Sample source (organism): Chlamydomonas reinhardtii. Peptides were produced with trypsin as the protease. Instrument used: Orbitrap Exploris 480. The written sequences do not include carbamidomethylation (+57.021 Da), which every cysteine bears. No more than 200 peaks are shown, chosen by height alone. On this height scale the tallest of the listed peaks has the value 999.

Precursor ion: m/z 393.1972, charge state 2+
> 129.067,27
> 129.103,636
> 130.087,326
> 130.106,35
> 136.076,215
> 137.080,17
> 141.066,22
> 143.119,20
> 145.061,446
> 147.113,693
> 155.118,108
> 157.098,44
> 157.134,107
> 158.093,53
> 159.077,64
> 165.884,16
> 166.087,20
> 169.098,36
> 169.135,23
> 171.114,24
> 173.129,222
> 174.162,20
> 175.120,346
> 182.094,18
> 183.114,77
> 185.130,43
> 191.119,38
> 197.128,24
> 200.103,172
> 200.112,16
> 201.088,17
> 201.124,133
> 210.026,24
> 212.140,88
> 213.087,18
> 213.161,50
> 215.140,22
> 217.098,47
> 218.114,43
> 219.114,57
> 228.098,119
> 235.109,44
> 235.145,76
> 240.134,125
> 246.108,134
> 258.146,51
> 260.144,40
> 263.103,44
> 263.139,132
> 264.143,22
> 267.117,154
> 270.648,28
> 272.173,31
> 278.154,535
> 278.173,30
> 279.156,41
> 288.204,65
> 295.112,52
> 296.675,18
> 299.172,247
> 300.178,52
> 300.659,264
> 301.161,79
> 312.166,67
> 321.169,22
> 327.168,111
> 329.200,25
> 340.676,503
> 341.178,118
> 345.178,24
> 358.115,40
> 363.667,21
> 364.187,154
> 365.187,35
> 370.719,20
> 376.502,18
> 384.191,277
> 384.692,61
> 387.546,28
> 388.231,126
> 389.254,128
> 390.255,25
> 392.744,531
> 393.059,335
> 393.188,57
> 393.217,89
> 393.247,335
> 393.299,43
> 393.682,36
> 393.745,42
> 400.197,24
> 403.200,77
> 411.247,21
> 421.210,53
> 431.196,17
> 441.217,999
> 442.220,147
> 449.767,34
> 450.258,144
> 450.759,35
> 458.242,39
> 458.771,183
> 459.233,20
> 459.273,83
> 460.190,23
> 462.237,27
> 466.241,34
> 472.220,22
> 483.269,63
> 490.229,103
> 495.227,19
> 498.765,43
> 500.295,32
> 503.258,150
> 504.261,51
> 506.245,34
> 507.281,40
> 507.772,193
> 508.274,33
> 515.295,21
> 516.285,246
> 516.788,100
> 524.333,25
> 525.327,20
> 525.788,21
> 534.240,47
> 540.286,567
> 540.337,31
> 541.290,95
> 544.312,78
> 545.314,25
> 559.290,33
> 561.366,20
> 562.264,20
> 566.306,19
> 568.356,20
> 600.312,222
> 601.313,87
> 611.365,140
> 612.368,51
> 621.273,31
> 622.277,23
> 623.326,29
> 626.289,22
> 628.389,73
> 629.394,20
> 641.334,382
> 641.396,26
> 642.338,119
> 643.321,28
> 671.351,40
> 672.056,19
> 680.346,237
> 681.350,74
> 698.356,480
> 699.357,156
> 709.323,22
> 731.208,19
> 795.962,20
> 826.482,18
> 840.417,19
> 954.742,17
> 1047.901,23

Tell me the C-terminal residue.
It is lysine (K).

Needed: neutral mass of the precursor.
With 1.00728 as the proton mass, (m/z − 1.00728) × 2 = 784.380 Da.

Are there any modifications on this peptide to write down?
No, none to report.

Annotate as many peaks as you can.
147.113: y1 +K, 278.154: y2 +M, 441.217: y3 +Y, 540.286: y4 +V, 270.648: y4++, 641.334: y5 +T, 321.169: y5++, 698.356: y6 +G, 145.061: b2 +SG, 246.108: b3 +T, 345.178: b4 +V, 129.103: y1-H2O, 130.087: y1-NH3, 260.144: y2-H2O, 623.326: y5-H2O, 312.166: y5-H2O++, 680.346: y6-H2O, 340.676: y6-H2O++, 228.098: b3-H2O, 327.168: b4-H2O, 490.229: b5-H2O, 621.273: b6-H2O, 218.114: a3, 384.191: precursor-H2O++, 141.066: int(GT-H2O), 159.077: int(GT), 173.129: int(TV-CO), 183.114: int(TV-H2O), 201.124: int(TV), 235.145: int(VY-CO), 240.134: int(GTV-H2O), 258.146: int(GTV), 263.139: int(VY), 267.117: int(YM-CO), 295.112: int(YM), 364.187: int(TVY), 421.210: int(GTVY), 495.227: int(TVYM), 136.076: immonium Y, 130.106: y1-H2O 13C, 137.080: immonium Y 13C, 264.143: int(VY) 13C, 279.156: y2 13C, 341.178: y6-H2O++ 13C, 365.187: int(TVY) 13C, 384.692: precursor-H2O++ 13C, 442.220: y3 13C, 541.290: y4 13C, 622.277: b6-H2O 13C, 642.338: y5 13C, 681.350: y6-H2O 13C, 699.357: y6 13C

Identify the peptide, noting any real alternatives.
- SGTVYMK, probability 0.99

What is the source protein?
PDZ domain-containing protein (CHLRE_01g031100v5, A0A2K3E6S5), residues 143 to 149.

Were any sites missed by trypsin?
No, none.